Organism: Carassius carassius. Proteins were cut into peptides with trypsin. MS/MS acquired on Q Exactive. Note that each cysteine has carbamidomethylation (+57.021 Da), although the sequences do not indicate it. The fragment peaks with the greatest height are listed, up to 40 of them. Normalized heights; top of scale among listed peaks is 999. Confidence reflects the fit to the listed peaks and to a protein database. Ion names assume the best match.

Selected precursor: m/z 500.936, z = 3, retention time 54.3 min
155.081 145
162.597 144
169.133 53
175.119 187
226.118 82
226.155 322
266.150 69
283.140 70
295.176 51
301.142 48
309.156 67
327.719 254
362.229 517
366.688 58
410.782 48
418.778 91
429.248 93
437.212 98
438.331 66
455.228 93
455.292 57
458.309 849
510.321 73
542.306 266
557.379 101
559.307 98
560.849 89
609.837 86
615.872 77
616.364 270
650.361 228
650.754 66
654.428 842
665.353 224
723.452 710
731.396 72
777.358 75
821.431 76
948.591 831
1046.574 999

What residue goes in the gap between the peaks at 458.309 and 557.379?
A difference of 99.070 is observed; it matches valine (V), residue mass 99.068.

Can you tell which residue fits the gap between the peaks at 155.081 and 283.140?
Delta = 128.059; match: glutamine (Q) (residue mass 128.059).

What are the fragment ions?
{"y1": 175.119, "y4": 458.309, "y5": 557.379, "y6": 654.428, "y6++": 327.719, "y7": 821.431, "y9": 1046.574, "y10++": 559.307, "y11++": 609.837, "b2": 155.081, "b3": 283.140, "b5": 455.228, "y7-H3PO4": 723.452, "y7-H3PO4++": 362.229, "y9-H3PO4": 948.591, "y10-H3PO4++": 510.321, "y11-H3PO4++": 560.849, "y12-NH3++": 665.353, "b5-H2O": 437.212, "int PQ": 226.118, "int PK": 226.155}

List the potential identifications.
GPQTAPKS[Phospho]PVGLLR (99%)

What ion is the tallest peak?
It is y9 at m/z 1046.574: the last 9 residues (PKSPVGLLR), charge 1+.

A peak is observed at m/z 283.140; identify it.
The ion observed at m/z 283.140 is b3. It represents the first 3 residues (GPQ), charge 1+.